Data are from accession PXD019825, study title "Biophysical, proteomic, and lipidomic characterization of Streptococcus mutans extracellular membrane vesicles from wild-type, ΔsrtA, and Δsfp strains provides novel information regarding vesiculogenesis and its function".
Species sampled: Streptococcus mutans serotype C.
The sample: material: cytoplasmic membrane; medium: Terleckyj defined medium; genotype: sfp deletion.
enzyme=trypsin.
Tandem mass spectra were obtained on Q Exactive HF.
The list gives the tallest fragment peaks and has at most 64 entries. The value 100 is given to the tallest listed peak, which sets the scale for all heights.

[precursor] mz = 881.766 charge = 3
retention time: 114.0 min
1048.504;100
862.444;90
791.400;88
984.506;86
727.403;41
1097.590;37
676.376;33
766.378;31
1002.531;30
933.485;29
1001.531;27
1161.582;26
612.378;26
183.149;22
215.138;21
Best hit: IENQQGIDNIDEIIDAADGIM[Oxidation]IAR, 0.90
Elemental formula: C110H183N31O42S; Matched intensity: 89%; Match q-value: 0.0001; From protein: Pyruvate kinase (pyk, A0AAX1K3G1); Location: 249-272; Protein's organism: Streptococcus mutans; Measured neutral mass: 2642.276 Da; Order not shown by the fragments: I1-I13, G19-R24
Fragment matches: 215.138 is a2, 612.378 is y6-CH4SO, 676.376 is y6, 727.403 is y7-CH4SO, 766.378 is b7-NH3, 791.400 is y7, 862.444 is y8, 933.485 is y9, 984.506 is y10-CH4SO, 1048.504 is y10, 1097.590 is y11-CH4SO, 1161.582 is y11